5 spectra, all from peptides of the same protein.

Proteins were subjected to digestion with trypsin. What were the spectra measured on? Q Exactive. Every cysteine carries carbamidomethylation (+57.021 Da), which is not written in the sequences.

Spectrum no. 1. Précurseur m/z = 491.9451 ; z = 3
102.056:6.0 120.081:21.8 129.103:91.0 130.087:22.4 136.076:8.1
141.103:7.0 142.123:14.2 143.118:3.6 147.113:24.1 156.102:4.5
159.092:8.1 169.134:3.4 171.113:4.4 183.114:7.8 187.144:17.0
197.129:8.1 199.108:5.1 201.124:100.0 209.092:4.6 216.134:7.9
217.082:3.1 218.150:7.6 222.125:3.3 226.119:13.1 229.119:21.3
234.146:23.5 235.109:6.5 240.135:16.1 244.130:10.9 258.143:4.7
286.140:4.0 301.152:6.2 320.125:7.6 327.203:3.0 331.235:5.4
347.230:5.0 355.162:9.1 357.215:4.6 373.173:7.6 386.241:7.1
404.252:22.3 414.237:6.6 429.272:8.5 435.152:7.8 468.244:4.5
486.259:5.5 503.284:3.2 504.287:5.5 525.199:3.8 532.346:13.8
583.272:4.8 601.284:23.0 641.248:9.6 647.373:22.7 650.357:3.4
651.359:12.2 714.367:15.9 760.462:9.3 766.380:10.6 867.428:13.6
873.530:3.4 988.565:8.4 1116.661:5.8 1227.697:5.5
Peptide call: DLEKDLIDKGISK
Confidence in the match: 99%
Competing matches: none in contention
Annotated peaks:
102.056:6.0(immonium E) 120.081:21.8(?) 129.103:91.0(y(1)-H2O) 130.087:22.4(y(1)-NH3) 136.076:8.1(?)
141.103:7.0(?) 142.123:14.2(?) 143.118:3.6(internal-GI-CO) 147.113:24.1(y(1)) 156.102:4.5(?)
159.092:8.1(?) 169.134:3.4(?) 171.113:4.4(internal-GI) 183.114:7.8(?) 187.144:17.0(?)
197.129:8.1(?) 199.108:5.1(?) 201.124:100.0(a(2)) 209.092:4.6(?) 216.134:7.9(y(2)-H2O)
217.082:3.1(?) 218.150:7.6(?) 222.125:3.3(?) 226.119:13.1(?) 229.119:21.3(b(2))
234.146:23.5(y(2)) 235.109:6.5(?) 240.135:16.1(?) 244.130:10.9(internal-KD) 258.143:4.7(?)
286.140:4.0(?) 301.152:6.2(internal-DKG) 320.125:7.6(?) 327.203:3.0(?) 331.235:5.4(?)
347.230:5.0(y(3)) 355.162:9.1(internal-EKD-H2O) 357.215:4.6(internal-KDL) 373.173:7.6(internal-EKD) 386.241:7.1(y(4)-H2O)
404.252:22.3(y(4)) 414.237:6.6(internal-IDKG) 429.272:8.5(?) 435.152:7.8(?) 468.244:4.5(b(4)-H2O)
486.259:5.5(b(4)) 503.284:3.2(?) 504.287:5.5(?) 525.199:3.8(?) 532.346:13.8(y(5))
583.272:4.8(b(5)-H2O) 601.284:23.0(b(5)) 641.248:9.6(?) 647.373:22.7(y(6)) 650.357:3.4(?)
651.359:12.2(?) 714.367:15.9(b(6)) 760.462:9.3(y(7)) 766.380:10.6(?) 867.428:13.6(?)
873.530:3.4(?) 988.565:8.4(y(9)) 1116.661:5.8(y(10)) 1227.697:5.5(y(11)-H2O)

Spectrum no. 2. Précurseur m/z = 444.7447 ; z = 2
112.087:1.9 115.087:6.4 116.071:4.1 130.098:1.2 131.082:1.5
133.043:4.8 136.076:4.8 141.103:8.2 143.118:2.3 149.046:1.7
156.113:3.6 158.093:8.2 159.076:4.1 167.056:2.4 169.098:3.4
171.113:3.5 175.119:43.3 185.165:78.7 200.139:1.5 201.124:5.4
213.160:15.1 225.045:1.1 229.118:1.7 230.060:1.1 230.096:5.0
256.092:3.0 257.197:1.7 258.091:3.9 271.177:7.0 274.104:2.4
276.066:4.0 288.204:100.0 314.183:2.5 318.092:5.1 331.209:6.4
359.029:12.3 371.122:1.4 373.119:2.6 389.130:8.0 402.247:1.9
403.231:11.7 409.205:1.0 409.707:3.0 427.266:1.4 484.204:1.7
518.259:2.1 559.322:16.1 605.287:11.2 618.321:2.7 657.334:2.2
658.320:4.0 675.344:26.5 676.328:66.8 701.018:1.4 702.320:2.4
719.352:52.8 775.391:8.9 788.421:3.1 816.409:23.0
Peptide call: LVASDDIR
Confidence in the match: 99%
Competing matches: none in contention
Annotated peaks:
112.087:1.9(immonium R-NH3) 115.087:6.4(?) 116.071:4.1(?) 130.098:1.2(?) 131.082:1.5(internal-AS-CO)
133.043:4.8(?) 136.076:4.8(?) 141.103:8.2(?) 143.118:2.3(internal-VA-CO) 149.046:1.7(?)
156.113:3.6(?) 158.093:8.2(y(1)-NH3) 159.076:4.1(internal-AS) 167.056:2.4(?) 169.098:3.4(?)
171.113:3.5(internal-VA) 175.119:43.3(y(1)) 185.165:78.7(a(2)) 200.139:1.5(?) 201.124:5.4(internal-DI-CO)
213.160:15.1(b(2)) 225.045:1.1(?) 229.118:1.7(internal-DI) 230.060:1.1(?) 230.096:5.0(?)
256.092:3.0(internal-ASD-H2O) 257.197:1.7(?) 258.091:3.9(?) 271.177:7.0(y(2)-NH3) 274.104:2.4(internal-ASD)
276.066:4.0(?) 288.204:100.0(y(2)) 314.183:2.5(?) 318.092:5.1(internal-SDD) 331.209:6.4(?)
359.029:12.3(?) 371.122:1.4(?) 373.119:2.6(?) 389.130:8.0(internal-ASDD) 402.247:1.9(?)
403.231:11.7(y(3)) 409.205:1.0(?) 409.707:3.0(?) 427.266:1.4(?) 484.204:1.7(?)
518.259:2.1(y(4)) 559.322:16.1(?) 605.287:11.2(y(5)) 618.321:2.7(?) 657.334:2.2(?)
658.320:4.0(y(6)-H2O) 675.344:26.5(?) 676.328:66.8(y(6)) 701.018:1.4(?) 702.320:2.4(?)
719.352:52.8(?) 775.391:8.9(y(7)) 788.421:3.1(?) 816.409:23.0(?)
Looks chimeric with: APCDLGVR, charge 2, m/z 444.23; its peaks: 169.10: b(2); 331.21: y(3); 559.32: y(5); 719.35: y(6); 816.41: y(7)

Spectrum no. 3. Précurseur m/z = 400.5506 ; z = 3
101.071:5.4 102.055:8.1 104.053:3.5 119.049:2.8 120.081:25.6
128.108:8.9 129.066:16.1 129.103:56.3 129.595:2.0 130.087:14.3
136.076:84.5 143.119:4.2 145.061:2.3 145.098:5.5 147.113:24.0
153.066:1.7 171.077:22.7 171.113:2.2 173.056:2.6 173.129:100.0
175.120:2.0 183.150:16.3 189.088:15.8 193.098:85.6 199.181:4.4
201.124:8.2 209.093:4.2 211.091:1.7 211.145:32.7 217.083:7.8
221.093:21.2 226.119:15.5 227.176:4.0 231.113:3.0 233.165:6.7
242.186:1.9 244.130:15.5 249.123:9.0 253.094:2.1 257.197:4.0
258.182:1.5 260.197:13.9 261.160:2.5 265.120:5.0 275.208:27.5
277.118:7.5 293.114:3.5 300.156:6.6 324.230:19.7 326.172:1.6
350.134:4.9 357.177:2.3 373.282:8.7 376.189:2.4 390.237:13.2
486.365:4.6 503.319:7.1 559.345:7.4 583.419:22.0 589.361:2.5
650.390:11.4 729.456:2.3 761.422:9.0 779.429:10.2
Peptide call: SLGYEFIDKK
Confidence in the match: 99%
Competing matches: none in contention
Annotated peaks:
101.071:5.4(?) 102.055:8.1(immonium E) 104.053:3.5(?) 119.049:2.8(?) 120.081:25.6(immonium F)
128.108:8.9(?) 129.066:16.1(?) 129.103:56.3(y(1)-H2O) 129.595:2.0(y(2)-NH3++) 130.087:14.3(y(1)-NH3)
136.076:84.5(immonium Y) 143.119:4.2(?) 145.061:2.3(?) 145.098:5.5(?) 147.113:24.0(y(1))
153.066:1.7(?) 171.077:22.7(?) 171.113:2.2(?) 173.056:2.6(?) 173.129:100.0(a(2))
175.120:2.0(?) 183.150:16.3(?) 189.088:15.8(?) 193.098:85.6(?) 199.181:4.4(?)
201.124:8.2(b(2)) 209.093:4.2(?) 211.091:1.7(?) 211.145:32.7(?) 217.083:7.8(?)
221.093:21.2(?) 226.119:15.5(?) 227.176:4.0(?) 231.113:3.0(?) 233.165:6.7(?)
242.186:1.9(?) 244.130:15.5(?) 249.123:9.0(?) 253.094:2.1(?) 257.197:4.0(y(2)-H2O)
258.182:1.5(y(2)-NH3) 260.197:13.9(?) 261.160:2.5(?) 265.120:5.0(?) 275.208:27.5(y(2))
277.118:7.5(?) 293.114:3.5(?) 300.156:6.6(?) 324.230:19.7(?) 326.172:1.6(?)
350.134:4.9(internal-GYE) 357.177:2.3(?) 373.282:8.7(?) 376.189:2.4(internal-FID) 390.237:13.2(y(3))
486.365:4.6(?) 503.319:7.1(y(4)) 559.345:7.4(?) 583.419:22.0(?) 589.361:2.5(?)
650.390:11.4(y(5)) 729.456:2.3(?) 761.422:9.0(y(6)-H2O) 779.429:10.2(y(6))

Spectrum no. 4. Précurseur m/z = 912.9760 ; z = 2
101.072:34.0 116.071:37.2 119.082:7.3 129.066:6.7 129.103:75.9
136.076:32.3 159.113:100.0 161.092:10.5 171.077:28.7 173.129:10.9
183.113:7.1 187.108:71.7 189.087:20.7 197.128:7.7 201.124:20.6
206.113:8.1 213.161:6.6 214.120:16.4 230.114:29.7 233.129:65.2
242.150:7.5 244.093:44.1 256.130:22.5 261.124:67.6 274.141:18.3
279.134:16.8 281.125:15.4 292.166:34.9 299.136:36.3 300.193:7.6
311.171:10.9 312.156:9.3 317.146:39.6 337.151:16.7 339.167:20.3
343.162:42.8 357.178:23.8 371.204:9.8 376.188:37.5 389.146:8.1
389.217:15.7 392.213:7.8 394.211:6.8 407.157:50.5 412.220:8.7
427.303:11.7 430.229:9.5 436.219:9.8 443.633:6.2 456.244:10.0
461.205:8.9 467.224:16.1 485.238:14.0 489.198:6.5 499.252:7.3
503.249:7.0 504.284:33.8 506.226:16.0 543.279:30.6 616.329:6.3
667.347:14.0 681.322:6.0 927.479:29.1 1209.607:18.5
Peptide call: SVSTQISIVNEYKPYP
Confidence in the match: 99%
Competing matches: none in contention
Annotated peaks:
101.072:34.0(immonium Q) 116.071:37.2(y(1)) 119.082:7.3(?) 129.066:6.7(?) 129.103:75.9(?)
136.076:32.3(immonium Y) 159.113:100.0(a(2)) 161.092:10.5(?) 171.077:28.7(?) 173.129:10.9(?)
183.113:7.1(?) 187.108:71.7(b(2)) 189.087:20.7(?) 197.128:7.7(?) 201.124:20.6(?)
206.113:8.1(?) 213.161:6.6(?) 214.120:16.4(?) 230.114:29.7(?) 233.129:65.2(?)
242.150:7.5(?) 244.093:44.1(?) 256.130:22.5(b(3)-H2O) 261.124:67.6(y(2)-H2O) 274.141:18.3(b(3))
279.134:16.8(y(2)) 281.125:15.4(?) 292.166:34.9(?) 299.136:36.3(internal-STQ-H2O) 300.193:7.6(internal-SIV)
311.171:10.9(?) 312.156:9.3(?) 317.146:39.6(internal-STQ) 337.151:16.7(?) 339.167:20.3(?)
343.162:42.8(internal-VNE) 357.178:23.8(b(4)-H2O) 371.204:9.8(?) 376.188:37.5(y(3)) 389.146:8.1(internal-NEY-H2O)
389.217:15.7(internal-YKP) 392.213:7.8(?) 394.211:6.8(?) 407.157:50.5(internal-NEY) 412.220:8.7(?)
427.303:11.7(?) 430.229:9.5(internal-STQI) 436.219:9.8(?) 443.633:6.2(?) 456.244:10.0(internal-IVNE)
461.205:8.9(?) 467.224:16.1(?) 485.238:14.0(b(5)-H2O) 489.198:6.5(?) 499.252:7.3(?)
503.249:7.0(b(5)) 504.284:33.8(y(4)) 506.226:16.0(internal-VNEY) 543.279:30.6(?) 616.329:6.3(b(6))
667.347:14.0(y(5)) 681.322:6.0(?) 927.479:29.1(?) 1209.607:18.5(y(10))

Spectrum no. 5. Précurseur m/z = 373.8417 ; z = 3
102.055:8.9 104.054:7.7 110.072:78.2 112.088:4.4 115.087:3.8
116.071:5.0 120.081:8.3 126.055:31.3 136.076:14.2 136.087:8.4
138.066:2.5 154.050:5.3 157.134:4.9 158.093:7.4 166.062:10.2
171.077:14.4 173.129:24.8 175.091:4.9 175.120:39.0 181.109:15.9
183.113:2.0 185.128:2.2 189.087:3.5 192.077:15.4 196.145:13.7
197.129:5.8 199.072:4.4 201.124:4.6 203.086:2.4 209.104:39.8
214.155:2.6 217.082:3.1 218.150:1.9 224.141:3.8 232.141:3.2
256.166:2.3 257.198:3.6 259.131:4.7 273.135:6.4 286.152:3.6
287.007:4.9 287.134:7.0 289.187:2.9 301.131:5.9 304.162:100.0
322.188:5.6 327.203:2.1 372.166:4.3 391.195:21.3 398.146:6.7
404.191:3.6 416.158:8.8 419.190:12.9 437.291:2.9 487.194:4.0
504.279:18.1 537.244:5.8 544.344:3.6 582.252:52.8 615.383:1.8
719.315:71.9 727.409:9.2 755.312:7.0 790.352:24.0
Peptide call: ESLAHYDER
Confidence in the match: 99%
Competing matches: none in contention
Annotated peaks:
102.055:8.9(a(1)) 104.054:7.7(?) 110.072:78.2(immonium H) 112.088:4.4(immonium R-NH3) 115.087:3.8(?)
116.071:5.0(?) 120.081:8.3(?) 126.055:31.3(?) 136.076:14.2(immonium Y) 136.087:8.4(?)
138.066:2.5(?) 154.050:5.3(?) 157.134:4.9(internal-LA-CO) 158.093:7.4(y(1)-NH3) 166.062:10.2(?)
171.077:14.4(?) 173.129:24.8(internal-SL-CO) 175.091:4.9(?) 175.120:39.0(y(1)) 181.109:15.9(internal-AH-CO)
183.113:2.0(internal-SL-H2O) 185.128:2.2(internal-LA) 189.087:3.5(a(2)) 192.077:15.4(?) 196.145:13.7(?)
197.129:5.8(?) 199.072:4.4(b(2)-H2O) 201.124:4.6(internal-SL) 203.086:2.4(?) 209.104:39.8(internal-AH)
214.155:2.6(?) 217.082:3.1(b(2)) 218.150:1.9(?) 224.141:3.8(?) 232.141:3.2(?)
256.166:2.3(?) 257.198:3.6(?) 259.131:4.7(?) 273.135:6.4(internal-HY-CO) 286.152:3.6(y(2)-H2O)
287.007:4.9(?) 287.134:7.0(y(2)-NH3) 289.187:2.9(?) 301.131:5.9(internal-HY) 304.162:100.0(y(2))
322.188:5.6(internal-LAH) 327.203:2.1(?) 372.166:4.3(internal-AHY) 391.195:21.3(?) 398.146:6.7(?)
404.191:3.6(?) 416.158:8.8(internal-HYD) 419.190:12.9(y(3)) 437.291:2.9(?) 487.194:4.0(internal-AHYD)
504.279:18.1(?) 537.244:5.8(?) 544.344:3.6(?) 582.252:52.8(y(4)) 615.383:1.8(?)
719.315:71.9(y(5)) 727.409:9.2(?) 755.312:7.0(?) 790.352:24.0(y(6))

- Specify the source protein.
  BON domain-containing protein (HMPREF9195_01443, A0AA87NQD0, Treponema medium).

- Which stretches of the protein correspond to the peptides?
  SLGYEFIDKK (24-33), DLEKDLIDKGISK (34-46), ESLAHYDER (47-55), LVASDDIR (109-116), SVSTQISIVNEYKPYP (258-273).

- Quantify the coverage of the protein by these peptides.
  56 of 273 residues, which is 21%.